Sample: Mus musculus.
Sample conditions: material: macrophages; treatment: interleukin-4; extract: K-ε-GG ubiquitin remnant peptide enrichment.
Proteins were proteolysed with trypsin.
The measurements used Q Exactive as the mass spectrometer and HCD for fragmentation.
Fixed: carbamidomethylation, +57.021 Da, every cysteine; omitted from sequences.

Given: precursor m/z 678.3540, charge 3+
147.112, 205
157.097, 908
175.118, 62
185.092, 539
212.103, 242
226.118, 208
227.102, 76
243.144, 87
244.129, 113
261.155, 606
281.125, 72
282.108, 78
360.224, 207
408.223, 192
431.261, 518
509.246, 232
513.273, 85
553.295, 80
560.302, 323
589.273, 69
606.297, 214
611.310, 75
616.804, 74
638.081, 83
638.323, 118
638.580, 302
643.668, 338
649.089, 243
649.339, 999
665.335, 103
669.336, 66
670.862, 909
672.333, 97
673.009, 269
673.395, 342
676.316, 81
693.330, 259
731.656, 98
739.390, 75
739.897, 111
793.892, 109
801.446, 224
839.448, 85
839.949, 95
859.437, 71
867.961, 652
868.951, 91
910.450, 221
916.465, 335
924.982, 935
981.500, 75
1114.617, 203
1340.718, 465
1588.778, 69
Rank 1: SPNGSLHPEAK[GG]QLEAVNK
Estimated confidence: 99%
Molecular formula: C86H141N27O30
Precursor mass error: +3.1 ppm
Residues whose order the peaks leave open: S5-L6, P8-E9, A10-K11, Q12-L13
Marked peaks: 147.112 y1 | 157.097 a2 | 185.092 b2 | 212.103 int. PN | 227.102 int. PE | 243.144 y2-H2O | 244.129 y2-NH3 | 261.155 y2 | 281.125 b3-H2O | 282.108 b3-NH3 | 360.224 y3 | 431.261 y4 | 560.302 y5 | 606.297 int. PNGSLH | 616.804 b11^2+ | 649.339 y17^3+ | 665.335 a7 | 670.862 y11^2+ | 693.330 b7 | 739.390 y12^2+ | 739.897 y12^2+ isotope | 801.446 y7 | 839.448 y14^2+ | 839.949 y14^2+ isotope | 867.961 y15^2+ | 916.465 y16-NH3^2+ | 924.982 y16^2+ | 1114.617 y9 | 1340.718 y11